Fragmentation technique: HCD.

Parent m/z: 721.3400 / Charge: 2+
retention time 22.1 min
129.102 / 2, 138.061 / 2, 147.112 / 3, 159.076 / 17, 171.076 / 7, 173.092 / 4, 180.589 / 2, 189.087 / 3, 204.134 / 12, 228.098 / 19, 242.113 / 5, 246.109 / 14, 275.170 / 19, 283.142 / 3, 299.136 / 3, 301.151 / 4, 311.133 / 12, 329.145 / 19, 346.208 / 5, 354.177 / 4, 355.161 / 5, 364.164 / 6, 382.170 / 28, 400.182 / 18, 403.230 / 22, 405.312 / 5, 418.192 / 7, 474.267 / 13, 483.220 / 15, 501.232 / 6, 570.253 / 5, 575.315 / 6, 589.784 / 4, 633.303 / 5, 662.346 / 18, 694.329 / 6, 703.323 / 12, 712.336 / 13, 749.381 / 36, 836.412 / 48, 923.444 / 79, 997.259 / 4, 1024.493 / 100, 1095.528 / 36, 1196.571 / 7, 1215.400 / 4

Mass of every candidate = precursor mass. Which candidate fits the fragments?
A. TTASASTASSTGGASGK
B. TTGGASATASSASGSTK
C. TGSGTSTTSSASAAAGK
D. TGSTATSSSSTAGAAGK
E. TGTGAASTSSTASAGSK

Answer: D, TGSTATSSSSTAGAAGK. Count the b and y ions that match: 3 for A, 1 for B, 10 for C, 17 for D and 2 for E.

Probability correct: 0.99
Assigned peaks:
ion	m/z
y1-18	129.102
y1	147.112
b2	159.076
int ST-18	171.076
int TA	173.092
int ST	189.087
y2	204.134
b3-18	228.098
b3	246.109
y3	275.170
int TAGA	301.151
b4-18	329.145
y4	346.208
b5-18	400.182
y5	403.230
b5	418.192
y6	474.267
b6-18	501.232
y7	575.315
y14-18^2+	589.784
y15-18^2+	633.303
y8	662.346
precursor-18^2+	712.336
y9	749.381
y10	836.412
y11	923.444
y12	1024.493
y13	1095.528
y14	1196.571